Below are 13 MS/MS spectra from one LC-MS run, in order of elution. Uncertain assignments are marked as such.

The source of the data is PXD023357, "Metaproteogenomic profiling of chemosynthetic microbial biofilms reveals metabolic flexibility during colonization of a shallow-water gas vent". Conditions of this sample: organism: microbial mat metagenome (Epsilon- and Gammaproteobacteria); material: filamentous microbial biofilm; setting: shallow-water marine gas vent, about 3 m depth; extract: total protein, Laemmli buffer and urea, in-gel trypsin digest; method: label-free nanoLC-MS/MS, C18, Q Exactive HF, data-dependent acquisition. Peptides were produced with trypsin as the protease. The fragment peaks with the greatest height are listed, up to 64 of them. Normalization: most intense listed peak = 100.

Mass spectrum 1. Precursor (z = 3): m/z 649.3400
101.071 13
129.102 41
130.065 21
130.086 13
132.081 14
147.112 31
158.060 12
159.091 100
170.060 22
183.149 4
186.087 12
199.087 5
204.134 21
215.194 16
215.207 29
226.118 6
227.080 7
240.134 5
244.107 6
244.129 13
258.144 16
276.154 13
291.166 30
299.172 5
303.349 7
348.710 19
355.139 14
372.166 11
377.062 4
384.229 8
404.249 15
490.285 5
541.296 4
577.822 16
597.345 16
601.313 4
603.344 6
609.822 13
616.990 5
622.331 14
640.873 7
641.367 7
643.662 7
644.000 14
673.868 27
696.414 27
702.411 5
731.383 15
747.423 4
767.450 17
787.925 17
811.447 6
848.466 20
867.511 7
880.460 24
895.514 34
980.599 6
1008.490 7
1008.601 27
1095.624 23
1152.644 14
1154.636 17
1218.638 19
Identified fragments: none made
Hits: none found

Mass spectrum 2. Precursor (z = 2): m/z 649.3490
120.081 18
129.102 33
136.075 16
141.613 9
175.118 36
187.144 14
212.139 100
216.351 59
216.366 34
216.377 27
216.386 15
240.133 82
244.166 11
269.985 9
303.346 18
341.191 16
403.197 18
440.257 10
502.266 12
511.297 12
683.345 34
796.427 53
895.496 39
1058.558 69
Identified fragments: y3 at 341.191, y4 at 440.257, y5 at 511.297, y7 at 683.345, y8 at 796.427, y9 at 895.496, y10 at 1058.558, b2 at 240.133, b3 at 403.197, b4 at 502.266, y1-H2O at 129.102, a2 at 212.139, immonium Y at 136.075
Hits:
  (+26.02)-NVYVIGDAVGHK | 80%
  another sequence or form | 20%

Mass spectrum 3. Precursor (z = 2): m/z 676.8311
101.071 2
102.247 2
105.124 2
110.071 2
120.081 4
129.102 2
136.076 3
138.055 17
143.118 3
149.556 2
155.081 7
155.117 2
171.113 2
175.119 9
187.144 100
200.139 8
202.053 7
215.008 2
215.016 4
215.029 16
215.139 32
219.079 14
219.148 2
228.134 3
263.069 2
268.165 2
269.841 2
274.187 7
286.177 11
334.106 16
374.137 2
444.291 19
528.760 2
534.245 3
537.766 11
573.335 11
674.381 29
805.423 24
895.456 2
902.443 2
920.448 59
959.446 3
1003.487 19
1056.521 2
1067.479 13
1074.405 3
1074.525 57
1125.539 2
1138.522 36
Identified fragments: y1 at 175.119, y2 at 274.187, y4 at 444.291, y6 at 674.381, y7 at 805.423, y8 at 920.448, y9 at 1067.479, y9++ at 534.245, y10 at 1138.522, b2 at 215.139, b3 at 286.177, y8-H2O at 902.443, y9-CH4SO at 1003.487, y10-CH4SO at 1074.525, b3-H2O at 268.165, a2 at 187.144, internal GL-CO at 143.118, internal GL at 171.113, internal AM(+15.99) at 219.079, internal M(+15.99)D at 263.069, internal AM(+15.99)D at 334.106
Hits:
  TIAM(+15.99)DMSE(+14.02)GLVR | 40%
  another sequence or form | 60%

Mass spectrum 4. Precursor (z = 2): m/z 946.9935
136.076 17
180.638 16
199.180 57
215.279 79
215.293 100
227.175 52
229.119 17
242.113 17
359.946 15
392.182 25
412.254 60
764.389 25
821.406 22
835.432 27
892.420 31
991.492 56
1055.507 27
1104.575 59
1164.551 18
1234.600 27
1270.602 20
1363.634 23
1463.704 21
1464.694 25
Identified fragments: y8 at 892.420, y9 at 991.492, y10 at 1104.575, y15 at 1463.704, b2 at 227.175, a2 at 199.180
Hits:
  IITTGGGGMIVTDDETLAK selected as M+1 | 90%
Elemental formula: C80H138N20O30S
Stretches of unproven order: G5-M9, T12-K19

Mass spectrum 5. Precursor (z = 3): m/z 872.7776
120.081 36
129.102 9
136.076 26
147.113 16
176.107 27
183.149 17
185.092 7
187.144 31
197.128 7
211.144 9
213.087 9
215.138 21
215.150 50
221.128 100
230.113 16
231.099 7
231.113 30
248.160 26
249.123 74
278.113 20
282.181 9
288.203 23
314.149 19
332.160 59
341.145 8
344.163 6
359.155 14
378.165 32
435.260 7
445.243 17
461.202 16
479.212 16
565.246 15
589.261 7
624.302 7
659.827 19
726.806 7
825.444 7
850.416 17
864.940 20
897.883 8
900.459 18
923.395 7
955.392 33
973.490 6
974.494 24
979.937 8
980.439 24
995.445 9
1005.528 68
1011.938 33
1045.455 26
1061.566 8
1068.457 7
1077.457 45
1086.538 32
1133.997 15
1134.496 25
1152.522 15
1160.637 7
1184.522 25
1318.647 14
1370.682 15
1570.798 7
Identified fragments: none made
Hits: unknown

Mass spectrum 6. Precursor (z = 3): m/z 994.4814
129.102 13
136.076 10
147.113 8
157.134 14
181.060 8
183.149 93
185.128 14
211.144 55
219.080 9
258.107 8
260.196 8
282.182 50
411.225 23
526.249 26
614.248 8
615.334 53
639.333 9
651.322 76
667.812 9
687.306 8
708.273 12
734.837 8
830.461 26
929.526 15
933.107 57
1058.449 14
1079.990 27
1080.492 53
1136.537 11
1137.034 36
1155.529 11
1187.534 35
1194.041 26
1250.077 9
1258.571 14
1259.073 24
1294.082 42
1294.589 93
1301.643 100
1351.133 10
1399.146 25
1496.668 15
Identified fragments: y1 at 147.113, y2 at 260.196, y5 at 615.334, y7 at 830.461, y8 at 929.526, y11 at 1301.643, y11++ at 651.322, y18++ at 1079.990, y19++ at 1136.537, y20++ at 1194.041, y21++ at 1258.571, y22++ at 1294.082, y24++ at 1399.146, y24+++ at 933.107, b2 at 185.128, b3 at 282.182, y1-H2O at 129.102, a2 at 157.134, internal PI-CO at 183.149, internal PI at 211.144, internal PIAE at 411.225, internal PIAED at 526.249, internal PIAEDL at 639.333, immonium Y at 136.076, y18++ isotope at 1080.492, y21++ isotope at 1259.073, y22++ isotope at 1294.589
Hits:
  LAPIAEDLGC(+57.02)ADRLYPC(+57.02)DVSKPEEIK, carrying a sodium ion in place of a proton (+21.982 Da) at an undetermined site | 90%

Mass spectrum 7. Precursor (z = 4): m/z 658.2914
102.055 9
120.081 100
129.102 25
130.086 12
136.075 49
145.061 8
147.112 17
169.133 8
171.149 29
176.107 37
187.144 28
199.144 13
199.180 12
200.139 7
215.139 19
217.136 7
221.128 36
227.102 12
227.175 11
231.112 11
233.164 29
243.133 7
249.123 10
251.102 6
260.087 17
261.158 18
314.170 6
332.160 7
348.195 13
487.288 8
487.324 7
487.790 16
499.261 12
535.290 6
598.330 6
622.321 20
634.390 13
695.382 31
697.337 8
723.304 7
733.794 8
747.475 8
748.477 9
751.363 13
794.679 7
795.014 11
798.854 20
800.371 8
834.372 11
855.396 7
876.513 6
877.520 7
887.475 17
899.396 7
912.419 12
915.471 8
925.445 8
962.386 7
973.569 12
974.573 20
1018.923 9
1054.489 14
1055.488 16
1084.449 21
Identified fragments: y1 at 147.112, y5 at 535.290, y6 at 622.321, y7 at 751.363, y18++ at 962.386, y19++ at 1018.923, y20++ at 1084.449, b2 at 249.123, y1-H2O at 129.102, y1-NH3 at 130.086, b2-H2O at 231.112, b3-H2O at 332.160, a2 at 221.128, immonium E at 102.055, immonium F at 120.081, immonium Y at 136.075
Hits:
  FTTIMLDNEVYGNTGGQESGMSIK, carrying a calcium ion in place of two protons (+37.947 Da) at an undetermined site | 40%
  another sequence or form | 60%

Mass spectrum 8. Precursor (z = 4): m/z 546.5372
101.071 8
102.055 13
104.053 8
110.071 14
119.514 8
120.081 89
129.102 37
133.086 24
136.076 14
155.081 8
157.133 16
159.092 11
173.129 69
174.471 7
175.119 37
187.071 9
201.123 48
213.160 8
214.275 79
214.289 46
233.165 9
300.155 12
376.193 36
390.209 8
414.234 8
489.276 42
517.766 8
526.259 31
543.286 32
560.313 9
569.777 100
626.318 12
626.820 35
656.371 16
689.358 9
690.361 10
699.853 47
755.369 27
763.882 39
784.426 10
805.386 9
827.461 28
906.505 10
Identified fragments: y1 at 175.119, y8++ at 526.259, y9++ at 569.777, y10++ at 626.318, y11++ at 699.853, y12++ at 763.882, b5 at 543.286, b6 at 656.371, b7 at 784.426, y12-NH3++ at 755.369, immonium Q at 101.071, immonium E at 102.055, immonium F at 120.081, y10++ isotope at 626.820
Hits:
  KVNNSIQFLSETVEDFRR selected as M+1 | 90%
Elemental formula: C95H152N28O31
Stretches of unproven order: K1-S5, E11-R17

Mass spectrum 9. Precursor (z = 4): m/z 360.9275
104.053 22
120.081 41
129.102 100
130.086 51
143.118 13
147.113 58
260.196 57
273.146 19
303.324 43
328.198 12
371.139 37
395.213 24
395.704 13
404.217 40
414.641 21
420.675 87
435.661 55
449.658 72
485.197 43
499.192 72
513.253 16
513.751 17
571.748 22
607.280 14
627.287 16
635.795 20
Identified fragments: y1 at 147.113, y2 at 260.196, y7++ at 404.217, y9++ at 513.253, y11++ at 607.280, y12++ at 635.795, y1-H2O at 129.102, y1-NH3 at 130.086, y7-H2O++ at 395.213, y7-NH3++ at 395.704, y12-NH3++ at 627.287, a2 at 143.118, immonium M at 104.053, y9++ isotope at 513.751
Hits:
  VAGGMSMPVEAILK with a calcium ion in place of two protons (+37.947 Da) (unlocalised) | 40%
  another sequence or form | 60%

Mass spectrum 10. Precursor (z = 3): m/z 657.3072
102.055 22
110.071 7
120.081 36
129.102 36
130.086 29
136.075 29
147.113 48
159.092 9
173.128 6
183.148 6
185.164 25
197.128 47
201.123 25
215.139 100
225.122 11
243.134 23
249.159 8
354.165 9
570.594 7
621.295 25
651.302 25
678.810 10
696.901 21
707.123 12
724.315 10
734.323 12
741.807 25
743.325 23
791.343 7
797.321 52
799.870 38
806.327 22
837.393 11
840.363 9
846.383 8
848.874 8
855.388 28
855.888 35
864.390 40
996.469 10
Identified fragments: y1 at 147.113, y11++ at 621.295, y12++ at 678.810, y13++ at 743.325, y14++ at 799.870, y15++ at 864.390, b2 at 243.134, y1-H2O at 129.102, y1-NH3 at 130.086, y13-H2O++ at 734.323, y15-H2O++ at 855.388, y15-NH3++ at 855.888, b2-H2O at 225.122, b3-H2O at 354.165, a1 at 102.055, a2 at 215.139, parent-H2O+++ at 651.302
Hits:
  EIELEDTLENMGAQLVK + a calcium ion in place of two protons (+37.947 Da) (site open) | 40%
  another sequence or form | 60%

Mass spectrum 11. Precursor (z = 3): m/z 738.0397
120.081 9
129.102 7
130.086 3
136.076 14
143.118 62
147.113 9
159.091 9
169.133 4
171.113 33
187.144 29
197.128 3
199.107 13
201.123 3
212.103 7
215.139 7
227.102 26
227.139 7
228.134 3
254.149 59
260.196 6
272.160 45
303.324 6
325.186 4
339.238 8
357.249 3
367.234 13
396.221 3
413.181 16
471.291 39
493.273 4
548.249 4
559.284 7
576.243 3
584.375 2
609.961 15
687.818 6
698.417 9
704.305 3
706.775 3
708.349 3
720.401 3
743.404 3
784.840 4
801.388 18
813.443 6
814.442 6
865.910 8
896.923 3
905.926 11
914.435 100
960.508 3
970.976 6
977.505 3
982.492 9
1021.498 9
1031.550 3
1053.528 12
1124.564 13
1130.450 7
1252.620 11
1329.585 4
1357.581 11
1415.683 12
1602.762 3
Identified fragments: y1 at 147.113, y2 at 260.196, y4 at 471.291, y5 at 584.375, y6 at 698.417, y8 at 982.492, y9 at 1053.528, y10 at 1124.564, y11 at 1252.620, y12 at 1415.683, y12++ at 708.349, y13++ at 801.388, y14++ at 865.910, y15++ at 914.435, y16++ at 970.976, y17++ at 1021.498, b2 at 171.113, b3 at 272.160, y1-H2O at 129.102, y1-NH3 at 130.086, y15-NH3++ at 905.926, b3-H2O at 254.149, b4-H2O at 367.234, a2 at 143.118, internal TI-CO at 187.144, internal TI-H2O at 197.128, internal PE-CO at 199.107, internal VT at 201.123, internal PN at 212.103, internal TI at 215.139, internal PE at 227.102, internal NL at 228.134, internal NLP at 325.186, internal PEW at 413.181, internal PEWY at 576.243, internal PEWYQ at 704.305, immonium F at 120.081, immonium Y at 136.076, immonium W at 159.091
Hits:
  AVTIPEWYQAAFDNLPNLK with a sodium ion in place of a proton (+21.982 Da) (unlocalised) | 90%

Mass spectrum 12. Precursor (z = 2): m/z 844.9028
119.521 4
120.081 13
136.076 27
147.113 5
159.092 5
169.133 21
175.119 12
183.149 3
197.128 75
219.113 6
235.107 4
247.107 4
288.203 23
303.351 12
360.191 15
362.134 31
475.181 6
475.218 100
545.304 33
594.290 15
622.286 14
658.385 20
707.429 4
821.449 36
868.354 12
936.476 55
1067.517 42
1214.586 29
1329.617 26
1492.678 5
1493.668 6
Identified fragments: y1 at 175.119, y2 at 288.203, y5 at 545.304, y6 at 658.385, y7 at 821.449, y8 at 936.476, y9 at 1067.517, y10 at 1214.586, y11 at 1329.617, y12 at 1492.678, b2 at 197.128, b3 at 360.191, b4 at 475.218, b5 at 622.286, b7 at 868.354, a2 at 169.133, a5 at 594.290, immonium F at 120.081, immonium Y at 136.076
Hits:
  (+26.02)-IGYDFMDYLGAELR | 45%
  (+26.02)-LGYDFMDYLGAELR | 45%

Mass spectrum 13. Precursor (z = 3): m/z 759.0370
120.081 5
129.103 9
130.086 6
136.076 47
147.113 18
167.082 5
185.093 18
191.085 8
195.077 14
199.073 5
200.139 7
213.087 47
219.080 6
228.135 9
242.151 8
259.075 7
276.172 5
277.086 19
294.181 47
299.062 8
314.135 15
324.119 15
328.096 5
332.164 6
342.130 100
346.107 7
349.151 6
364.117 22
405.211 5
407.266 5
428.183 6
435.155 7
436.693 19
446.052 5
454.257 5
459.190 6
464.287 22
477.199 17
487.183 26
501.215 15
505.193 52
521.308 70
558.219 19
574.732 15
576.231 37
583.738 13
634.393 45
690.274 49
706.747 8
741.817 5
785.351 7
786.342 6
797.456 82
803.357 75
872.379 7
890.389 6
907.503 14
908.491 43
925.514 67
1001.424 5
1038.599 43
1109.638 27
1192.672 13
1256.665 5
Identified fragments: y1 at 147.113, y2 at 294.181, y3 at 407.266, y4 at 464.287, y5 at 521.308, y6 at 634.393, y7 at 797.456, y8 at 925.514, y9 at 1038.599, y10 at 1109.638, y11 at 1256.665, b2 at 213.087, b3 at 342.130, b4 at 505.193, b5 at 576.231, b6 at 690.274, b7 at 803.357, b8 at 890.389, y1-H2O at 129.103, y1-NH3 at 130.086, y2-H2O at 276.172, y8-NH3 at 908.491, y11-CH4SO at 1192.672, b2-H2O at 195.077, b3-H2O at 324.119, b4-H2O at 487.183, b5-H2O at 558.219, b7-H2O at 785.351, b8-H2O at 872.379, b9-H2O at 1001.424, a2 at 185.093, a3 at 314.135, a4 at 477.199, internal M(+15.99)A-CO at 191.085, internal NL-CO at 200.139, internal M(+15.99)A at 219.080, internal NL at 228.135, internal LQ at 242.151, internal EM(+15.99)-H2O at 259.075, internal EM(+15.99) at 277.086, internal M(+15.99)AL at 332.164, internal SEM(+15.99)-H2O at 346.107, internal YAN at 349.151, internal SEM(+15.99) at 364.117, internal LQY at 405.211, internal SEM(+15.99)A at 435.155, immonium F at 120.081, immonium Y at 136.076
Hits:
  (+26.02)-EGEYANLSEM(+15.99)ALQYLGGIFK | 90%
Stretches of unproven order: E1-G2